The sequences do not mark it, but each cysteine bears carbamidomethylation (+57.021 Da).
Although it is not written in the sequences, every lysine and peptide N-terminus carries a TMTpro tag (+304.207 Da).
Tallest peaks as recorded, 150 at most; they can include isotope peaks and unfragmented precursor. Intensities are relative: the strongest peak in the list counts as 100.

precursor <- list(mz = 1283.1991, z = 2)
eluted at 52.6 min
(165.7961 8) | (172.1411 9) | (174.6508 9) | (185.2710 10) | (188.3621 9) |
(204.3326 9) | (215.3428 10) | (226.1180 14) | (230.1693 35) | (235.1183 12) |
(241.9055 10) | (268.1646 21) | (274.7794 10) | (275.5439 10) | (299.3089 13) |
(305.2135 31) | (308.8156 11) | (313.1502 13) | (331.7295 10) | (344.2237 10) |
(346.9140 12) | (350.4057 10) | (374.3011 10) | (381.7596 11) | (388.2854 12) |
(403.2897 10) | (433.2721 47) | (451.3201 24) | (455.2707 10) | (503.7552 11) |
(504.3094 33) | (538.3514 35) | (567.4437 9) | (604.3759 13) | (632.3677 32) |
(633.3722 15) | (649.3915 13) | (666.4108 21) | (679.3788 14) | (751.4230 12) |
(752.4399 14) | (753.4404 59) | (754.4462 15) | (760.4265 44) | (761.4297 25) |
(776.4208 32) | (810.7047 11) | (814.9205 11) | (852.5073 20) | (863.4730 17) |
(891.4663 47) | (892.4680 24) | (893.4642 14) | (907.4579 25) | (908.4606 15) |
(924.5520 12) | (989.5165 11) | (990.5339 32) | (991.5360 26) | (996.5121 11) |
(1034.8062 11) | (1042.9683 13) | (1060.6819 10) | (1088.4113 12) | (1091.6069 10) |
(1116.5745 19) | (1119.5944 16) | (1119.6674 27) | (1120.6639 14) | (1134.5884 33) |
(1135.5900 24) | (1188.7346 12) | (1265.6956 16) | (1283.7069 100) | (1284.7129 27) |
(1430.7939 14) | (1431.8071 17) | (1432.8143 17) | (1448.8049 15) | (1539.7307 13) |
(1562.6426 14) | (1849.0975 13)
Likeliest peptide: QAQQM(+15.99)VQPQSPVAVSQSK (98%)
Modifications: oxidation on M5
Calculated mass: 2564.3878 Da
Error: -1.6 ppm
Cleavages seen: 12 of 17
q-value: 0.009
Ion assignments: y1 +K 451.3201 | y2 +S 538.3514 | y3 +Q 666.4108 | y4 +S 753.4404 | y5 +V 852.5073 | y8 +PVA 1119.6674 | y11 +PQS 1431.8071 | b1 +Q 433.2721 | b2 +A 504.3094 | b3 +Q 632.3677 | b4 +Q 760.4265 | b5 +M(+15.99) 907.4579 | b7 +VQ 1134.5884 | b7-H2O 1116.5745 | a3 604.3759 | internal PVA 268.1646 | internal PQS 313.1502 | intact tag 305.2135 | b3 isotope 633.3722 | y4 isotope 754.4462 | b4 isotope 761.4297 | b5 isotope 908.4606 | y8 isotope 1120.6639 | b7 isotope 1135.5900 | y11 isotope 1432.8143

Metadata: The sample originates from Homo sapiens. Protein cleavage by trypsin.